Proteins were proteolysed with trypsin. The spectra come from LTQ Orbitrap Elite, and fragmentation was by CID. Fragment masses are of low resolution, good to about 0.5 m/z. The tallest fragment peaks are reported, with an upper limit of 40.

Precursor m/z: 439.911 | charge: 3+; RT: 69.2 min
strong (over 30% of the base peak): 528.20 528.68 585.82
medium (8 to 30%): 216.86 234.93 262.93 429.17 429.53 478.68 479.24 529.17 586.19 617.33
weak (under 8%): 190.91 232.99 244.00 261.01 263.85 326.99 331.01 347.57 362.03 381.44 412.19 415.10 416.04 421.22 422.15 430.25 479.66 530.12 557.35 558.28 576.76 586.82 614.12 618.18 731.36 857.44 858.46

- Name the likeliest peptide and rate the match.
  FDVVYHLLSPK [firm]

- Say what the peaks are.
  528.20 is y(9)++ | 585.82 is y(10)++ | 478.68 is y(8)++ | 262.93 is b(2)+ | 429.17 is y(7)++ | 234.93 is a(2)+ | 362.03 is b(3)+ | 331.01 is y(3)+ | 347.57 is y(6)++ | 557.35 is y(5)+ | 576.76 is y(10)-H2O++ | 857.44 is y(7)+ | 244.00 is y(2)+

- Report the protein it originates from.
  NADH-quinone oxidoreductase subunit C (nuoC, B5ZYL4, Rhizobium leguminosarum), residues 72 to 82 (shared; other genes: 1).

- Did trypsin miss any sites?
  It has none.

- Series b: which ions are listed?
  b2 and b3.